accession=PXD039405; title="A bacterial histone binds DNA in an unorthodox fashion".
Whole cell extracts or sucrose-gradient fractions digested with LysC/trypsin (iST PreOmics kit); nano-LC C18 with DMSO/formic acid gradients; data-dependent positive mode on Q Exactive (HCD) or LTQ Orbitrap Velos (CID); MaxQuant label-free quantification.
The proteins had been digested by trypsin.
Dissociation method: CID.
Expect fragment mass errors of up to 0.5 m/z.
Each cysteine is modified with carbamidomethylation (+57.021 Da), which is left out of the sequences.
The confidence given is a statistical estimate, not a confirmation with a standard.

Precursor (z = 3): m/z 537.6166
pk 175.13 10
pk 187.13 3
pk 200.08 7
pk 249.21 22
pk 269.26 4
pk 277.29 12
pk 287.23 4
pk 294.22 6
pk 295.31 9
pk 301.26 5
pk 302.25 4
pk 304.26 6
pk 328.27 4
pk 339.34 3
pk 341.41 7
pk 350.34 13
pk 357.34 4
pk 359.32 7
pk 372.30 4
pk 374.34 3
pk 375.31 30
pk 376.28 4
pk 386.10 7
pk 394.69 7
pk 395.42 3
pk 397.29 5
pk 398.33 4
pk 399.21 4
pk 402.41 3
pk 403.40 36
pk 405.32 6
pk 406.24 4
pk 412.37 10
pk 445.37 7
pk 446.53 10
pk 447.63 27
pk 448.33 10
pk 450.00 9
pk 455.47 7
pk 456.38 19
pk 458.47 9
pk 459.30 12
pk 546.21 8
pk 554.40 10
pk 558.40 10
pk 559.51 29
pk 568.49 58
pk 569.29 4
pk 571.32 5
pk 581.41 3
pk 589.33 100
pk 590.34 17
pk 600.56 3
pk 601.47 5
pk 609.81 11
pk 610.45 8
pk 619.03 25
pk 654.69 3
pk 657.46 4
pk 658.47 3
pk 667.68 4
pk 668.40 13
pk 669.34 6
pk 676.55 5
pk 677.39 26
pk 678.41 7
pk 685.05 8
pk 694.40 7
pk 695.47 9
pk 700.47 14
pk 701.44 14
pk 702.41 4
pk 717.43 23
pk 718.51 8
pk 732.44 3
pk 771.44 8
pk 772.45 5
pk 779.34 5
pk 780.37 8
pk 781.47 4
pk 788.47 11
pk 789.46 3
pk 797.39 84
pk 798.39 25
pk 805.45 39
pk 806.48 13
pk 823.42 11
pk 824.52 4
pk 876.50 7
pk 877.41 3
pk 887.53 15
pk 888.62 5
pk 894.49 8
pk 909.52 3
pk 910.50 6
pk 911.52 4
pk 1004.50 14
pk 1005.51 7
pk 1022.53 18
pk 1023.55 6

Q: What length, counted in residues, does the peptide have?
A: Peptide length = 14 residues.

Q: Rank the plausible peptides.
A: EILHAMQAQITAER 0.99

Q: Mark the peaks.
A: 175.13 [y1]; 295.31 [y5++]; 304.26 [y2]; 328.27 [a3]; 375.31 [y3]; 376.28 [y3 iso1]; 403.40 [b7-H2O++]; 412.37 [b7++]; 447.63 [b8++]; 568.49 [b10++]; 589.33 [y5]; 590.34 [y5 iso1]; 609.81 [b11-H2O++]; 619.03 [b11++]; 677.39 [b6-H2O]; 678.41 [b6-H2O iso1]; 685.05 [y12++]; 695.47 [b6]; 700.47 [y6-NH3]; 717.43 [y6]; 718.51 [y6 iso1]; 788.47 [y7]; 789.46 [y7 iso1]; 805.45 [b7-H2O]; 806.48 [b7-H2O iso1]; 823.42 [b7]; 824.52 [b7 iso1]; 894.49 [b8]; 1004.50 [b9-H2O]; 1005.51 [b9-H2O iso1]; 1022.53 [b9]; 1023.55 [b9 iso1]

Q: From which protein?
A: Putative membrane protein with protease subunit (Bd2675, Q6MJU3, Bdellovibrio bacteriovorus), residues 172 to 185.

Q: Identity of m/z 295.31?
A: The annotation at m/z 295.31 is y5++, which stands for the last 5 residues (ITAER), charge 2+.

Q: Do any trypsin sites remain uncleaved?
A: No missed cleavages.

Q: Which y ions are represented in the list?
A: y1, y2, y3, y5, y6, y7 and y12.